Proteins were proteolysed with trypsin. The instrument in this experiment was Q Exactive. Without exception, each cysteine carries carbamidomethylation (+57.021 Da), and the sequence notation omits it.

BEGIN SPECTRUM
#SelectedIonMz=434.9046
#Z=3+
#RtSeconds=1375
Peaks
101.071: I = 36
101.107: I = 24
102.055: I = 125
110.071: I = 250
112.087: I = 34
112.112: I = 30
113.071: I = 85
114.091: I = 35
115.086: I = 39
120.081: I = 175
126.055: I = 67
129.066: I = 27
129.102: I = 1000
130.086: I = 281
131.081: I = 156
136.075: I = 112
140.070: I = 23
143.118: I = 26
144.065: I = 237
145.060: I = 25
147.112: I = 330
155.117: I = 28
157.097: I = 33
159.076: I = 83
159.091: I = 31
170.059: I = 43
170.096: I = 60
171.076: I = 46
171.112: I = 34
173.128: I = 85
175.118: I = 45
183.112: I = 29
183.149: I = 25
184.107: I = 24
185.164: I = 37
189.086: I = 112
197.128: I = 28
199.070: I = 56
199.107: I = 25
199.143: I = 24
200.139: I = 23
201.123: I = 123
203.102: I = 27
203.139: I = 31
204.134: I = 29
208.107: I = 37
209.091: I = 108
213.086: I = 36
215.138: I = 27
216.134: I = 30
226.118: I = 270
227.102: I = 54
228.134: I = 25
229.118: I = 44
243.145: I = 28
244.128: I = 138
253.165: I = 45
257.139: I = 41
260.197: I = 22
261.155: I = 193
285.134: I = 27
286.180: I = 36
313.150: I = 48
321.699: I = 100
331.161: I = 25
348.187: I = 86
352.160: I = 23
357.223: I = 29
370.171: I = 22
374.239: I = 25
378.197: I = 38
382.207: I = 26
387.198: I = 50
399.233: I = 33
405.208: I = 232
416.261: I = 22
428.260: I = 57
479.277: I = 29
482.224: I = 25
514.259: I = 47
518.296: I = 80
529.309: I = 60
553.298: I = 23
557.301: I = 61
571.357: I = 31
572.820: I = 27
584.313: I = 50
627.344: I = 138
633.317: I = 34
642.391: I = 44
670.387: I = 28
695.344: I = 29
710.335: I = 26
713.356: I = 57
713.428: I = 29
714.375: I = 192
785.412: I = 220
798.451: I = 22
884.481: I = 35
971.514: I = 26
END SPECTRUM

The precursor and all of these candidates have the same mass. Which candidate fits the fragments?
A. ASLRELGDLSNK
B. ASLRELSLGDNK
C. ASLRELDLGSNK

C (ASLRELDLGSNK).

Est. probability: 0.99
Peak labels:
m/z 101.107: imm K
m/z 102.055: imm E
m/z 112.087: imm R-NH3
m/z 129.102: y1-H2O
m/z 130.086: y1-NH3
m/z 131.081: y2 2+
m/z 147.112: y1
m/z 159.076: b2
m/z 243.145: y2-H2O
m/z 244.128: y2-NH3
m/z 261.155: y2
m/z 331.161: y3-NH3
m/z 348.187: y3
m/z 357.223: internal-SLR
m/z 387.198: y4-H2O
m/z 399.233: internal-LRE
m/z 405.208: y4
m/z 428.260: b4
m/z 514.259: internal-RELD
m/z 518.296: y5
m/z 529.309: a5
m/z 557.301: b5
m/z 572.820: y10 2+
m/z 633.317: y6
m/z 642.391: a6
m/z 670.387: b6
m/z 785.412: b7